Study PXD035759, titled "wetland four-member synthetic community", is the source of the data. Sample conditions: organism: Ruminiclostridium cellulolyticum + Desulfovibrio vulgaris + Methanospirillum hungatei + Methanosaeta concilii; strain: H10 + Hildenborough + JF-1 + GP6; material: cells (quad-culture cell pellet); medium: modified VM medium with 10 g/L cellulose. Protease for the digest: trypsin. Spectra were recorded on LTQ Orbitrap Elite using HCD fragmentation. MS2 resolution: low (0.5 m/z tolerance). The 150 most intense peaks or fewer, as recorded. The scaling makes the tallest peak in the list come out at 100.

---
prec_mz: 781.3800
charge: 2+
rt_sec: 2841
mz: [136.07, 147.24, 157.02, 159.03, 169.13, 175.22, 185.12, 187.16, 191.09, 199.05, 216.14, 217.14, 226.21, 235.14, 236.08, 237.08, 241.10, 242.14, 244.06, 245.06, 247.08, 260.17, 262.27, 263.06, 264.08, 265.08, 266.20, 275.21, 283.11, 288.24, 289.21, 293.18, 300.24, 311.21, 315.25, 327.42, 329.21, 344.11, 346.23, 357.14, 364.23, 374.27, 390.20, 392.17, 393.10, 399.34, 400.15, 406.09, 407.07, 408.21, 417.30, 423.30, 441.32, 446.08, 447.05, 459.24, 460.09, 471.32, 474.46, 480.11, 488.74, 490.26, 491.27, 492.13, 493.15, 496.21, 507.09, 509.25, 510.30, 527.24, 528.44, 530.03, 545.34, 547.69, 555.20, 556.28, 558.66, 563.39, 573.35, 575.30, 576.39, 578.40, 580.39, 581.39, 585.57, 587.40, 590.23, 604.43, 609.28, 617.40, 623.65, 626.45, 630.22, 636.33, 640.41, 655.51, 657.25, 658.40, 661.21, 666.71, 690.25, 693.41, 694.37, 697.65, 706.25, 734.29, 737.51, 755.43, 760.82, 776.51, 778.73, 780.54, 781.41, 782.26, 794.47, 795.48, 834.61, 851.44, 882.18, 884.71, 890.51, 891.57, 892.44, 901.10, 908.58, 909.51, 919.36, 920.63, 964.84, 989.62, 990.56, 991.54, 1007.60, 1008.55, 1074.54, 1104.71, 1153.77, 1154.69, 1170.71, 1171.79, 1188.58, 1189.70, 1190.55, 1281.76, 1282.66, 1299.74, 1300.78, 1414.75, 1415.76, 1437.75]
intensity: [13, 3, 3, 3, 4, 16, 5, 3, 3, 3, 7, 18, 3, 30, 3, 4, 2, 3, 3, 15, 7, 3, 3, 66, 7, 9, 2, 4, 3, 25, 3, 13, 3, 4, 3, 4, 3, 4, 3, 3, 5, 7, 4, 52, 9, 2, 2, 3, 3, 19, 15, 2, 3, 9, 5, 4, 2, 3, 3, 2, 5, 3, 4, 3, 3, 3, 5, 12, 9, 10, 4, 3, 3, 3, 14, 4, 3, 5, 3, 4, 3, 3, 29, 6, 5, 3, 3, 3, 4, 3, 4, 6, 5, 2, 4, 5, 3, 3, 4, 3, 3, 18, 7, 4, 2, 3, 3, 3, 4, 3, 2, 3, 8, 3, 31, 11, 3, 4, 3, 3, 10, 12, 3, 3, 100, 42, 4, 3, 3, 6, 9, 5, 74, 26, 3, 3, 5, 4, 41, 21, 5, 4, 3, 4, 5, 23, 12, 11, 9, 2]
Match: FDEYVNTLYELR 99%
Modifications: none
Calculated monoisotopic mass: 1560.7460 Da
Precursor error: -0.4 ppm
Measured neutral mass: 1560.745 Da
Assignments: y7 at 908.58; y8 at 1007.60; b2 at 263.06; b3 at 392.17; y7 isotope at 909.51; y9 at 1170.71; y6 at 794.47; a2 at 235.14; y4 at 580.39; y8 isotope at 1008.55; y2 at 288.24; y10 at 1299.74; y9 isotope at 1171.79; y5 at 693.41; y1 at 175.22; y3 at 417.30; b2-H2O at 245.06; b4 at 555.20; imm(Y) at 136.07; y7-NH3 at 891.57; y10 isotope at 1300.78; y6 isotope at 795.48; y11 at 1414.75; y7-H2O at 890.51; a4 at 527.24; b3 isotope at 393.10; y8-NH3 at 990.56; y11 isotope at 1415.76; y5 isotope at 694.37; b3-H2O at 374.27; y4 isotope at 581.39; y8-H2O at 989.62; y8-NH3 isotope at 991.54; y10-NH3 at 1282.66; a3 at 364.23; y10-H2O at 1281.76; b7-H2O at 851.44; b4 isotope at 556.28; y7-NH3 isotope at 892.44; y6-H2O at 776.51; b5-H2O at 636.33